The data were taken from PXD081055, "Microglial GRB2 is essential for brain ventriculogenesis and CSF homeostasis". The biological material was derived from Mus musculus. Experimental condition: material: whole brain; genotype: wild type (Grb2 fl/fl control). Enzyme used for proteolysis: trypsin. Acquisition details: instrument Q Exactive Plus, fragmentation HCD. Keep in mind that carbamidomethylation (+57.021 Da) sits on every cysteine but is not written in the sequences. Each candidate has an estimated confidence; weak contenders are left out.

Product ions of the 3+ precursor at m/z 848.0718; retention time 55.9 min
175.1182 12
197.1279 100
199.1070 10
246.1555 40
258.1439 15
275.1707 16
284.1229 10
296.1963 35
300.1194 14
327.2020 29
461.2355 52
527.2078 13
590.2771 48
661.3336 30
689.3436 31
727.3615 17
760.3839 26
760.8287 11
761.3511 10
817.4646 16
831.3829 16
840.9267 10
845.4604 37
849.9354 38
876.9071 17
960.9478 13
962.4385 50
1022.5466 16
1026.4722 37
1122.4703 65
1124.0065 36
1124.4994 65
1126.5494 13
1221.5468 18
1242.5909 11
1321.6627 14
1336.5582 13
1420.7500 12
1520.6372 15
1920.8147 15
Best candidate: VPVPTKPESSPSDVCDSAVEGEQK
Probability: 99%
Molecular formula: C106H172N28O42S | Calculated monoisotopic mass: 2541.1905 Da | Mass error: +1.2 ppm | Species: Mus musculus | Observed mass: 2541.194 Da | Stretches of unproven order: V1-P2, P4-K6, P7-S10, P11-S12, D16-S17, G21-E22, Q23-K24
Explained peaks: 197.13 -> b2, 199.11 -> internal-PT, 258.14 -> y2-NH3, 275.17 -> y2, 296.20 -> b3, 300.12 -> internal-PSD, 327.20 -> internal-PTK, 461.24 -> y4, 590.28 -> y5, 661.33 -> b13++, 689.34 -> y6, 760.38 -> y7, 760.83 -> y14++, 962.44 -> y9, 1022.55 -> b10, 1122.47 -> y10, 1124.01 -> y21++, 1124.50 -> y21++ isotope, 1221.55 -> y11, 1321.66 -> b13, 1336.56 -> y12, 1520.64 -> y14, 1920.81 -> y18